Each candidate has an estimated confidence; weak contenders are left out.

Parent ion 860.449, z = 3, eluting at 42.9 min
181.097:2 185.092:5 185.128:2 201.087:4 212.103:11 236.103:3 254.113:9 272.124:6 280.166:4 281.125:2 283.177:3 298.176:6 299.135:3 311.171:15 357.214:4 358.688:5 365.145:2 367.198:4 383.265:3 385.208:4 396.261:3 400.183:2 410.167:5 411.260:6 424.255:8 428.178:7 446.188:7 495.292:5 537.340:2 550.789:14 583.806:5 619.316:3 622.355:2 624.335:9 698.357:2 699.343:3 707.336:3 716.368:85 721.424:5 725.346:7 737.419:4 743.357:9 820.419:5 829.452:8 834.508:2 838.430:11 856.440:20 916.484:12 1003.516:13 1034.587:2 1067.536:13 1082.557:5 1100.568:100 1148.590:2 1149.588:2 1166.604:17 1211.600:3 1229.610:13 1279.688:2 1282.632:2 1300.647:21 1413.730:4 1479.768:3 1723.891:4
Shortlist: {"AGSTEPTVIPNVIAEPSSLPSNTAAR": "99%"}
Mods: none | Chemical formula: C110H183N31O40 | Calculated monoisotopic mass: 2578.3239 Da | Bonds covered: 13 of 25 | From protein: Acetyl-CoA hydrolase (CTHT_0015140, G0S1X1) | Stretches of unproven order: A1-E5, P6-V8, P10-N11, S21-R26
Fragment matches: 619.316 (y6); 716.368 (y7); 358.688 (y7²⁺); 829.452 (y8); 916.484 (y9); 1003.516 (y10); 1100.568 (y11); 550.789 (y11²⁺); 1229.610 (y12); 1300.647 (y13); 1413.730 (y14); 1723.891 (y17); 446.188 (b5); 743.357 (b8); 856.440 (b9); 1067.536 (b11); 1166.604 (b12); 1279.688 (b13); 1479.768 (b15); 698.357 (y7-H2O); 699.343 (y7-NH3); 1082.557 (y11-H2O); 1211.600 (y12-H2O); 1282.632 (y13-H2O); 299.135 (b4-H2O); 428.178 (b5-H2O); 725.346 (b8-H2O); 838.430 (b9-H2O); 1148.590 (b12-H2O); 1149.588 (b12-NH3); 185.092 (PS internal); 185.128 (IA internal); 201.087 (AE internal); 212.103 (PN internal); 254.113 (PSS-H2O internal); 272.124 (PSS internal); 280.166 (PTV-H2O internal); 298.176 (PTV internal); 311.171 (PNV internal); 385.208 (PSSL internal); 400.183 (PSNT internal); 411.260 (PTVI internal); 424.255 (VIPN internal); 495.292 (PNVIA internal); 622.355 (PTVIPN internal); 624.335 (PNVIAE internal)

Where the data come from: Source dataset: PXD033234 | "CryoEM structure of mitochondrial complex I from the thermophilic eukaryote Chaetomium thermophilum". The sample was obtained from Thermochaetoides thermophila. Digestion protease: trypsin. MS2 spectra: HCD, acquired on Orbitrap Fusion Lumos.